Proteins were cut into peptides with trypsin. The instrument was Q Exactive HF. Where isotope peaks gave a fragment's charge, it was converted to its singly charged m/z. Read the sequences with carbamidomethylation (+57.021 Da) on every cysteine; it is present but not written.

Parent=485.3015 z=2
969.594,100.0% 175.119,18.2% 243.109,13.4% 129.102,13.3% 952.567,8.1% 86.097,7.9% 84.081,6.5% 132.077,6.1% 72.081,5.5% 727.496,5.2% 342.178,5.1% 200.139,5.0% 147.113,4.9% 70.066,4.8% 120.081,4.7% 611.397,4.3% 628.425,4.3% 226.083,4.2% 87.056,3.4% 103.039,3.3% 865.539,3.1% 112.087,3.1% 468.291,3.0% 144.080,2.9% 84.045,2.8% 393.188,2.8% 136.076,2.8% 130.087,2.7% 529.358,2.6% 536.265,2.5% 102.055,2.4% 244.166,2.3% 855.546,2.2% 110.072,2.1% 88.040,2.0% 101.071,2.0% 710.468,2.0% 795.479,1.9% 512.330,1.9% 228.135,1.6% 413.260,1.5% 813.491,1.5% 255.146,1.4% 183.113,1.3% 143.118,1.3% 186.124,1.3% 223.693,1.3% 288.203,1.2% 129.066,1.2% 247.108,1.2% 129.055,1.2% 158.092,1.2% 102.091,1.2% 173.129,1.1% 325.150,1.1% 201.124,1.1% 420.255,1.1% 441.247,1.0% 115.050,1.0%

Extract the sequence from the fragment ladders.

The precursor's neutral mass is 968.588 Da, given m/z 485.3015 and charge 2+.

From the C-terminus, the y series, with water plus one proton (19.018) as its origin:
y1 175.119: +156.101 = R
y ion 529.358: +354.239 = a stretch that the mass alone does not identify
y ion 628.425: +99.067 = V
y ion 727.496: +99.071 = V
y ion 855.546: +128.050 = Q
Subtracting the last y ion from MH+: 114.05 = N

b series, read from the N-terminus, starting from a proton (1.007):
b2 243.109: +242.102 = perhaps N + Q (order unknown)
b3 342.178: +99.069 = V
b4 441.247: +99.069 = V
b ion 795.479: +354.232 = a stretch that the mass alone does not identify
Mass difference, last b ion to MH+ minus H2O: 156.11 = R

Result: NQVV<gap 354.232>R, incomplete where a mass is shown.

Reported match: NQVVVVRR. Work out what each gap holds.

Gap 354.232 -> VVR (354.238)
Whole peptide: calculated 968.588 Da, measured 968.588.

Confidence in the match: 99%
Identified fragments:
969.594: precursor
175.119: y_1
243.109: b_2
72.081: imm V
727.496: y_6
342.178: b_3
611.397: y_5-NH3
628.425: y_5
226.083: b_2-NH3
87.056: a_1
112.087: imm R-NH3
84.045: imm Q-NH3
529.358: y_4
855.546: y_7
101.071: imm Q
710.468: y_6-NH3
795.479: b_7
512.330: y_4-NH3
413.260: y_3-NH3
158.092: y_1-NH3
325.150: b_3-NH3
441.247: b_4